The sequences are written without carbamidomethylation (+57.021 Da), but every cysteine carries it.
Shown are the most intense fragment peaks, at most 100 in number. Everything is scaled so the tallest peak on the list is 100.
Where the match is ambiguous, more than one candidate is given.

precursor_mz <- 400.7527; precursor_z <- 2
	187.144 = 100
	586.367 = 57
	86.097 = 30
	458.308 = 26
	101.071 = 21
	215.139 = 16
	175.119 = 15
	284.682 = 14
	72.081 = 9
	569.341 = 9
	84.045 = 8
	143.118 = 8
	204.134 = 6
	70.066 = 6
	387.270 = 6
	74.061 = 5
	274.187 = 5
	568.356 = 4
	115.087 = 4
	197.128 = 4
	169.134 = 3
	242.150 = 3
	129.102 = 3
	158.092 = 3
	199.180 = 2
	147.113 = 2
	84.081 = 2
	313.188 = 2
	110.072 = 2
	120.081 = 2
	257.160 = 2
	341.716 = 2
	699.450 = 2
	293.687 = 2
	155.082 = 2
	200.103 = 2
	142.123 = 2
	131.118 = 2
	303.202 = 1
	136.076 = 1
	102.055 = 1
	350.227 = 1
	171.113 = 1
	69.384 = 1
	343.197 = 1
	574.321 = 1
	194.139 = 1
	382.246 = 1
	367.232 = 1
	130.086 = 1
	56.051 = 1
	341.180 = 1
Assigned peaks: y1 +R (175.119) | y2 +V (274.187) | y3 +L (387.270) | y4 +A (458.308) | y5 +Q (586.367) | y5(2+) (293.687) | y6 +L (699.450) | y6(2+) (350.227) | b2 +TL (215.139) | b3 +Q (343.197) | y1-NH3 (158.092) | y2-NH3 (257.160) | y5-NH3 (569.341) | y6-NH3(2+) (341.716) | b2-H2O (197.128) | a1 (74.061) | a2 (187.144) | internal-QA (200.103) | internal-LQ (242.150) | internal-LQA (313.188) | imm(V) (72.081) | imm(Q-NH3) (84.045) | imm(L/I) (86.097) | imm(Q) (101.071)
Matches: {"TLQALVR": 0.99}
PTMs: none
Formula: C35H65N11O10
Calculated monoisotopic mass: 799.4916 Da
Matched intensity: 80%
Bond coverage: 6 of 6
Measured neutral mass: 799.491 Da
Residues the ladder does not order: none

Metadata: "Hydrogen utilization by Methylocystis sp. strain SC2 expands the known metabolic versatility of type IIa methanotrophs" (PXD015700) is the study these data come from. The sample was taken from Methylocystis hydrogenophila. Sample details: strain: SC2; material: cells. The peptides come from proteins digested with trypsin. MS/MS acquired on Q Exactive.